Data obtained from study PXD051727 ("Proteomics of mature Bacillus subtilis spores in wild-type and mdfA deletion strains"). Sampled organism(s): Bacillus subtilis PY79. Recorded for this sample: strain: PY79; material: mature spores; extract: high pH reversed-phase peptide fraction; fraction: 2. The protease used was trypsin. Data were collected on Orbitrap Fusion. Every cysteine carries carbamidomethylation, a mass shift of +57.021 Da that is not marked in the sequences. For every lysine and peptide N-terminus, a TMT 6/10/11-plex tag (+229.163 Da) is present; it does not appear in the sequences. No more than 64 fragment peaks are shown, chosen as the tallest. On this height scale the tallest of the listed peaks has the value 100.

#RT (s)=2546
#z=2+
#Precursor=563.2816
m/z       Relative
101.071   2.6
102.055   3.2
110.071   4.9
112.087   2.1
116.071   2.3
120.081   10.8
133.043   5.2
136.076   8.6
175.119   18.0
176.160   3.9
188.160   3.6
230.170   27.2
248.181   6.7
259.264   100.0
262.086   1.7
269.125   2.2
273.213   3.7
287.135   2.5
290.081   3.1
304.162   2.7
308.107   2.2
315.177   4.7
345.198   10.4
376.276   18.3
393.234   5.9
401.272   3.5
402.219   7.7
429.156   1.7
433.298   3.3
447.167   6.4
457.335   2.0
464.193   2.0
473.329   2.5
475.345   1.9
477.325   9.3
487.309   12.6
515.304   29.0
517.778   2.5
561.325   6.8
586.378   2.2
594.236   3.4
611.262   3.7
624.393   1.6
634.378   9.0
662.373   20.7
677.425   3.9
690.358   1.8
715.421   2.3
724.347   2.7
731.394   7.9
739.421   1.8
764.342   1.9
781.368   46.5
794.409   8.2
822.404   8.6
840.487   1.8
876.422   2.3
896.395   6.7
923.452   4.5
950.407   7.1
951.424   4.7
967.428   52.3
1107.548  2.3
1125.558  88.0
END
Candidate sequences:
1) DGLFCER (prob. 99%)
PTMs: only the fixed ones
Elemental formula: C45[13C]4H77N12[15N]O15S
Explained intensity: 52%
Cleavages seen: 6 of 6
Species: Bacillus subtilis
Observed mass: 1124.549 Da
Peaks accounted for: y1 at 175.119, y2 at 304.162, y3 at 464.193, y4 at 611.262, y5 at 724.347, y6 at 781.368, b1 at 345.198, b2 at 402.219, b3 at 515.304, b4 at 662.373, b5 at 822.404, y2-NH3 at 287.135, y3-NH3 at 447.167, y4-NH3 at 594.236, y6-NH3 at 764.342, a3 at 487.309, a4 at 634.378, a5 at 794.409, precursor at 1125.558, E immonium at 102.055, R-NH3 immonium at 112.087, F immonium at 120.081, C(cam) immonium at 133.043, whole tag at 230.170